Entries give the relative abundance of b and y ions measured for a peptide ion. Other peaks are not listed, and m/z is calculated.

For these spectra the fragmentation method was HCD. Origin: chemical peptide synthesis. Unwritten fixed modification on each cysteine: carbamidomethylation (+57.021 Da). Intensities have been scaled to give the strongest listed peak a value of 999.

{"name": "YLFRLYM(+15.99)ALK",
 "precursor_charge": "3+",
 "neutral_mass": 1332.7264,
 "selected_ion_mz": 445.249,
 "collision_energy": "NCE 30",
 "m_z": [1074.544, 910.518, 856.472, 754.417, 693.408, 641.333, 585.839, 580.324, 529.297, 502.257, 478.269, 455.763, 347.208, 331.234, 290.666, 277.155, 260.197, 147.113],
 "RelativeIntensity": [6, 7, 8, 23, 32, 19, 668, 49, 999, 8, 41, 51, 5, 51, 7, 90, 113, 342],
 "ann": ["b8", "y7", "b6", "y6", "b5", "y5", "y9++", "b4", "y8++", "b7++", "y4", "y7++", "b5++", "y3", "b4++", "b2", "y2", "y1"]}

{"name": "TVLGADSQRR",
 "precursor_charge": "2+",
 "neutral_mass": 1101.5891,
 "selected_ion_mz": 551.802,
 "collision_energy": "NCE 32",
 "m_z": [928.485, 902.480, 789.396, 661.338, 644.325, 557.293, 546.311, 501.278, 451.744, 395.202, 201.123, 175.119],
 "RelativeIntensity": [305, 154, 548, 839, 371, 155, 381, 287, 999, 297, 938, 965],
 "ann": ["b9", "y8", "y7", "y5", "b7", "b6", "y4", "y9++", "y8++", "y7++", "b2", "y1"]}

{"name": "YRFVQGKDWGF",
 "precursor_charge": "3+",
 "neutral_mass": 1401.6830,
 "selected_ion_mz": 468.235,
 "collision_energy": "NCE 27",
 "m_z": [994.510, 879.484, 837.389, 751.389, 709.330, 694.367, 652.309, 620.317, 619.309, 590.799, 566.309, 524.214, 497.759, 467.240, 440.245, 419.198, 409.187, 376.198, 355.169, 347.687, 320.172, 283.658, 234.124, 223.108, 166.086],
 "RelativeIntensity": [39, 34, 88, 89, 619, 323, 57, 124, 384, 89, 829, 16, 152, 674, 46, 18, 38, 5, 11, 42, 270, 23, 23, 228, 999],
 "ann": ["b8", "b7", "y7", "b6", "y6", "b5", "y5", "y10++", "b10++", "b9++", "b4", "y4", "b8++", "b3", "b7++", "y7++", "y3", "b6++", "y6++", "b5++", "b2", "b4++", "b3++", "y2", "y1"]}

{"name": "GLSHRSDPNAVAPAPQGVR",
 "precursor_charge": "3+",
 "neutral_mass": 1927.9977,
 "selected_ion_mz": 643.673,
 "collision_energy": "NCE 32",
 "m_z": [1205.602, 1134.565, 1035.497, 964.460, 894.516, 879.953, 795.447, 753.364, 724.410, 627.357, 603.305, 567.786, 556.320, 518.252, 482.733, 459.267, 398.227, 377.186, 362.709, 278.664, 175.119, 171.113],
 "RelativeIntensity": [89, 57, 118, 43, 100, 33, 430, 225, 999, 70, 138, 234, 226, 964, 410, 24, 58, 68, 145, 80, 45, 72],
 "ann": ["b12", "b11", "b10", "b9", "y9", "y17++", "y8", "b7", "y7", "y6", "b12++", "b11++", "y5", "b10++", "b9++", "y4", "y8++", "b7++", "y7++", "y5++", "y1", "b2"]}

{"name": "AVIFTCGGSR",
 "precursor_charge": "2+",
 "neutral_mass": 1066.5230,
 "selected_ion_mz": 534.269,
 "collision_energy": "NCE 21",
 "m_z": [996.493, 897.425, 893.419, 806.387, 784.341, 749.365, 692.344, 637.272, 536.225, 532.313, 498.750, 449.216, 431.265, 392.674, 376.194, 319.172, 319.140, 284.197, 268.616, 262.151, 175.119, 171.113],
 "RelativeIntensity": [2, 485, 3, 5, 913, 4, 13, 584, 235, 57, 32, 999, 102, 100, 93, 17, 20, 457, 2, 15, 10, 460],
 "ann": ["y9", "y8", "b9", "b8", "y7", "b7", "b6", "y6", "y5", "b5", "y9++", "y8++", "b4", "y7++", "y4", "y3", "y6++", "b3", "y5++", "y2", "y1", "b2"]}

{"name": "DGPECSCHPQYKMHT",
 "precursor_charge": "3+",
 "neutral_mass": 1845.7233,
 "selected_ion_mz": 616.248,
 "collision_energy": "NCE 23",
 "m_z": [837.845, 789.318, 724.797, 644.782, 601.266, 521.250, 452.721, 399.151, 270.108, 173.056, 120.066],
 "RelativeIntensity": [366, 440, 999, 653, 295, 79, 259, 111, 93, 91, 355],
 "ann": ["y13++", "y12++", "y11++", "y10++", "y9++", "y8++", "y7++", "b4", "b3", "b2", "y1"]}

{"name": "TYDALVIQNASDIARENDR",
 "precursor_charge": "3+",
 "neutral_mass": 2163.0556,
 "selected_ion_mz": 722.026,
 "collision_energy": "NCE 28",
 "m_z": [1032.011, 950.480, 892.966, 873.454, 857.448, 800.906, 776.419, 751.371, 694.829, 663.335, 630.800, 573.779, 564.266, 538.260, 533.231, 494.744, 451.182, 437.230, 404.189, 380.145, 265.118, 175.119],
 "RelativeIntensity": [27, 881, 296, 39, 429, 999, 6, 899, 283, 60, 110, 26, 107, 17, 5, 5, 156, 32, 12, 223, 142, 56],
 "ann": ["y18++", "y17++", "y16++", "y7", "y15++", "y14++", "b7", "y13++", "y12++", "b6", "y11++", "y10++", "b5", "y9++", "y4", "y8++", "b4", "y7++", "y3", "b3", "b2", "y1"]}

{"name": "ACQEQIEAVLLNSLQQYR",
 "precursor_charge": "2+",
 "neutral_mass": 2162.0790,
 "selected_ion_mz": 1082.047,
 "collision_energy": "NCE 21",
 "m_z": [1988.975, 1803.960, 1697.853, 1674.917, 1546.859, 1433.775, 1369.678, 1304.732, 1255.635, 1233.695, 1142.551, 1134.627, 1029.467, 1021.543, 966.513, 930.399, 908.458, 859.361, 794.416, 730.319, 707.383, 617.235, 594.299, 489.176, 466.241, 360.134, 338.182, 175.119],
 "RelativeIntensity": [109, 64, 88, 58, 209, 454, 160, 304, 360, 263, 438, 999, 908, 633, 94, 263, 806, 222, 397, 344, 186, 154, 304, 127, 229, 55, 224, 251],
 "ann": ["b17", "y15", "b15", "y14", "y13", "y12", "b12", "y11", "b11", "y10", "b10", "y9", "b9", "y8", "y16++", "b8", "y7", "b7", "y6", "b6", "y5", "b5", "y4", "b4", "y3", "b3", "y2", "y1"]}

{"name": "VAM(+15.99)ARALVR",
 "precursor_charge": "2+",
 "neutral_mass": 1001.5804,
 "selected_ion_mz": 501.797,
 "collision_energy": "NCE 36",
 "m_z": [828.476, 729.408, 458.309, 387.271, 343.227, 274.187, 175.119, 171.113],
 "RelativeIntensity": [114, 42, 201, 34, 284, 47, 999, 345],
 "ann": ["b8", "b7", "y4", "y3", "y6++", "y2", "y1", "b2"]}

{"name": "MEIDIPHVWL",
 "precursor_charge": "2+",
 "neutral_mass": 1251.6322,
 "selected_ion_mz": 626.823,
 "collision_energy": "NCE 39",
 "m_z": [1121.599, 992.556, 879.472, 764.445, 651.361, 602.285, 554.309, 489.201, 418.702, 417.250, 374.174, 318.181, 261.090, 132.102],
 "RelativeIntensity": [19, 37, 63, 49, 420, 15, 122, 119, 14, 32, 48, 64, 999, 33],
 "ann": ["y9", "y8", "y7", "y6", "y5", "b5", "y4", "b4", "b7++", "y3", "b3", "y2", "b2", "y1"]}

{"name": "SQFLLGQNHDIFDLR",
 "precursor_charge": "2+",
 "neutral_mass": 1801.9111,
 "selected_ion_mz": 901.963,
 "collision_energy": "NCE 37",
 "m_z": [1327.675, 1214.591, 1029.511, 915.468, 778.409, 663.382, 607.799, 550.298, 476.250, 403.230, 363.166, 288.203, 216.098, 175.119],
 "RelativeIntensity": [191, 331, 120, 129, 136, 222, 38, 49, 47, 34, 531, 951, 999, 658],
 "ann": ["y11", "y10", "y8", "y7", "y6", "y5", "y10++", "y4", "b4", "y3", "b3", "y2", "b2", "y1"]}

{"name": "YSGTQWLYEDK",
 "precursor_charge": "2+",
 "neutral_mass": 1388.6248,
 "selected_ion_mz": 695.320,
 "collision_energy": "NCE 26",
 "m_z": [1226.569, 1139.537, 981.468, 853.409, 836.394, 667.330, 554.246, 391.182, 262.140, 251.103, 147.113],
 "RelativeIntensity": [453, 778, 414, 999, 306, 945, 798, 255, 373, 698, 927],
 "ann": ["y10", "y9", "y7", "y6", "b7", "y5", "y4", "y3", "y2", "b2", "y1"]}

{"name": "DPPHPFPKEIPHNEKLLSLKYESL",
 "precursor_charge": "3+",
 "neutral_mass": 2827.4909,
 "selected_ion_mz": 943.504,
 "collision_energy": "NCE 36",
 "m_z": [1193.714, 1191.657, 1158.594, 1069.596, 1065.619, 952.535, 839.451, 835.959, 787.433, 752.419, 718.903, 696.857, 691.320, 639.335, 544.251, 523.259, 511.240, 447.199, 348.177, 310.140, 219.134, 213.087, 132.102, 110.071],
 "RelativeIntensity": [28, 87, 53, 78, 39, 56, 110, 82, 35, 84, 44, 59, 56, 403, 16, 39, 55, 372, 20, 286, 325, 352, 147, 999],
 "ann": ["y10", "y20++", "b10", "y18++", "y9", "y8", "y7", "y14++", "y13++", "y6", "y12++", "b12++", "b6", "y5", "b5", "b9++", "y4", "b4", "y3", "b3", "y2", "b2", "y1", "immonium H"]}

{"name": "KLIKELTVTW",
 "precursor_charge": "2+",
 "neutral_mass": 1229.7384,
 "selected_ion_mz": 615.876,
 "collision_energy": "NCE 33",
 "m_z": [1102.651, 1026.656, 989.567, 925.608, 876.483, 826.540, 725.492, 612.408, 513.832, 483.365, 463.308, 413.773, 405.213, 355.270, 306.145, 242.186, 205.097],
 "RelativeIntensity": [22, 256, 63, 484, 37, 247, 103, 64, 68, 69, 36, 23, 11, 156, 999, 87, 683],
 "ann": ["y9", "b9", "y8", "b8", "y7", "b7", "b6", "b5", "b9++", "b4", "b8++", "b7++", "y3", "b3", "y2", "b2", "y1"]}